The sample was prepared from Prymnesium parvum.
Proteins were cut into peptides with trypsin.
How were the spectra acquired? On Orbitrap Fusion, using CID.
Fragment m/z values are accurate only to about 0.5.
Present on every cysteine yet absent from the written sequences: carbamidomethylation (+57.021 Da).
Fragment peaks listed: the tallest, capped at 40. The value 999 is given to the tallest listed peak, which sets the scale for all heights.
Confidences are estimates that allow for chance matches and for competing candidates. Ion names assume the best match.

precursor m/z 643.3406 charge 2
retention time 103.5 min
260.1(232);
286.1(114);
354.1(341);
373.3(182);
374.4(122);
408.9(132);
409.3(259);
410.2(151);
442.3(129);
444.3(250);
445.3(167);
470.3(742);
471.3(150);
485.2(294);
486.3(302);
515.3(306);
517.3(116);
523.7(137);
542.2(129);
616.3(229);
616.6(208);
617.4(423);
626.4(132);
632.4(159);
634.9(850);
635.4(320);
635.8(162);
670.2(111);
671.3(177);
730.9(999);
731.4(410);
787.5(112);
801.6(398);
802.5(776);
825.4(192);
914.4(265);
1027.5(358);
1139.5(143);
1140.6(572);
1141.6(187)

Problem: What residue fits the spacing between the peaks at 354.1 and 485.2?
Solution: Peak-to-peak difference 131.1; matches methionine (M), residue mass 131.0.

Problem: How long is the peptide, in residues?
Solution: It has 12 residues.

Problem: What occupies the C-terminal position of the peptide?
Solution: Lysine, symbol K.

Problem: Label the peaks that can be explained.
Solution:
260.1,y2
373.3,y3
444.3,y4
515.3,y5
616.3,y6
801.6,y8
354.1,b3
485.2,b4
542.2,b5
670.2,b6
1139.5,b11
825.4,b8-NH3

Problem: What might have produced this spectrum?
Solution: [-17.0265]-QELMGQTAALLK - 0.99

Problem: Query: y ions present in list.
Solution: y2, y3, y4, y5, y6 and y8.

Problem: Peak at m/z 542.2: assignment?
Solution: The m/z 542.2 peak is b5, meaning the first 5 residues (QELMG), charge 1+.

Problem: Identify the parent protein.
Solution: 50S ribosomal protein L10 (AB1Y20_014309, A0AB34IFW6), residues 169 to 180.